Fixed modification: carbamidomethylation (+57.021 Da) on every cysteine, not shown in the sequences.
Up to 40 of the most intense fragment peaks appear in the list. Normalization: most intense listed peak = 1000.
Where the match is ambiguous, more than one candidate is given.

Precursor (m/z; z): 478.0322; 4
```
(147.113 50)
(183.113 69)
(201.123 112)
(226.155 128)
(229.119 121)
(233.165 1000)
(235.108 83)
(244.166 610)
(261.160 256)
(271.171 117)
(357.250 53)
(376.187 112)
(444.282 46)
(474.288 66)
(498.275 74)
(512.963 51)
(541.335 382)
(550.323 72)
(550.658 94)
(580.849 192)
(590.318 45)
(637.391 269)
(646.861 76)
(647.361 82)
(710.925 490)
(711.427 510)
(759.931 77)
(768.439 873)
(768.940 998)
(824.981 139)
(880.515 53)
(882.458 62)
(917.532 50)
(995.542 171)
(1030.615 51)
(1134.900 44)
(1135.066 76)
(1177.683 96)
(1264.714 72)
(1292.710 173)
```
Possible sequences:
1. LFLDFLNVRHLPSLPK, probability 99%
Modifications: none
Matched intensity: 84%
Backbone bonds with an ion: 11 of 15
Residues the ladder does not order: L1-F2, N7-V8, R9-L11
Marked peaks:
147.113  y1
183.113  int. SL-H2O
201.123  int. SL
226.155  y2-H2O
229.119  int. LD
233.165  a2
244.166  y2
261.160  b2
271.171  y5++
357.250  y3
376.187  int. FLD
444.282  y4
474.288  y8++
541.335  y5
550.323  y14+++
550.658  y14+++ 13C
580.849  y10++
637.391  y11++
710.925  y12++
711.427  y12++ 13C
759.931  y13-NH3++
768.439  y13++
768.940  y13++ 13C
824.981  y14++

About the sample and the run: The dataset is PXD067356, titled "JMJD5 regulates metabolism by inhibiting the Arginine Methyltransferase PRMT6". Species in the dataset: Homo sapiens and Mus musculus. Proteins were cut into peptides with trypsin. Spectra were recorded on Orbitrap Fusion Lumos using HCD fragmentation.